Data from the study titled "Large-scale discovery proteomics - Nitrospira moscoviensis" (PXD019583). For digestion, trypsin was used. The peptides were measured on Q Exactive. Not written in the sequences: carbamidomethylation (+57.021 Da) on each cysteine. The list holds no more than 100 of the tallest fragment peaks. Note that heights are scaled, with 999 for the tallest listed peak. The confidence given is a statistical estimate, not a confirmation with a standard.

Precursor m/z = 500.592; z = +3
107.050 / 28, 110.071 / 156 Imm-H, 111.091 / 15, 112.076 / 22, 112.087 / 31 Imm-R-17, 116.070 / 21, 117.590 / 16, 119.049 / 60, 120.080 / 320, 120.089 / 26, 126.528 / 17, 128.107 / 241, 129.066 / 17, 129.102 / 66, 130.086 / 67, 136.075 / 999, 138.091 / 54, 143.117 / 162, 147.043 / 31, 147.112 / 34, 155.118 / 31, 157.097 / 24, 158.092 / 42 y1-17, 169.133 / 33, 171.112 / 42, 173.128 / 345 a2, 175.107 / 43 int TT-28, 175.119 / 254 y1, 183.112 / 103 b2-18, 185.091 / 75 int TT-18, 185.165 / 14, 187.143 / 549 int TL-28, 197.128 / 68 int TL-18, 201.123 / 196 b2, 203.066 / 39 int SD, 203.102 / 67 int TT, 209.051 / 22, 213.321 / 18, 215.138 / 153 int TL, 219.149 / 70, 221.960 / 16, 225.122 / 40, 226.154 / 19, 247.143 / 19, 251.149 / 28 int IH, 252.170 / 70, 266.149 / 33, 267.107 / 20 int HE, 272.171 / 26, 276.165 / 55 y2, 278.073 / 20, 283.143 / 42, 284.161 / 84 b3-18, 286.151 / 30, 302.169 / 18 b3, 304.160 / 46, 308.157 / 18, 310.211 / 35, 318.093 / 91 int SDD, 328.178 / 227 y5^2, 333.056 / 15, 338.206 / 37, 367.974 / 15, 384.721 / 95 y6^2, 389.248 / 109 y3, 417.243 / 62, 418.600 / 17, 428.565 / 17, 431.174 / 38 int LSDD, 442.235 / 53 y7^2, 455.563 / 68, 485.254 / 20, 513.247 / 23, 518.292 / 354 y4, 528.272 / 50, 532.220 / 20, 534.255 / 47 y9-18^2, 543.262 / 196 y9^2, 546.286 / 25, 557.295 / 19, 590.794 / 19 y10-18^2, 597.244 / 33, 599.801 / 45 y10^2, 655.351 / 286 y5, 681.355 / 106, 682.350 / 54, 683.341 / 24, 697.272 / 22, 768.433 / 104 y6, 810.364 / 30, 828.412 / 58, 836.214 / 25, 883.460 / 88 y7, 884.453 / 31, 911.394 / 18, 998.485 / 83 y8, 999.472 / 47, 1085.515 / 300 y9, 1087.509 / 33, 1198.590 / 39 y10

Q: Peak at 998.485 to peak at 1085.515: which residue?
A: The separation is 87.030, consistent with serine (S) at residue mass 87.032.

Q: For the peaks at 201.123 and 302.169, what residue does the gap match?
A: The spacing of 101.046 matches threonine (T), whose residue mass is 101.048.

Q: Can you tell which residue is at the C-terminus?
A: Arginine, written R.

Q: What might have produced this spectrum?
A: VTTLSDDIHELTR (very strong, 99%)

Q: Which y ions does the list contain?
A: y1, y2, y3, y4, y5, y6, y7, y8, y9 and y10.

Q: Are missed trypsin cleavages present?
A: No.

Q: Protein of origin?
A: Uncharacterized protein (NITMOv2_1932, A0A0K2GBK6), residues 21 to 33.

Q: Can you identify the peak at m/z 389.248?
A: The m/z 389.248 peak is y3, meaning the last 3 residues (LTR), charge 1+.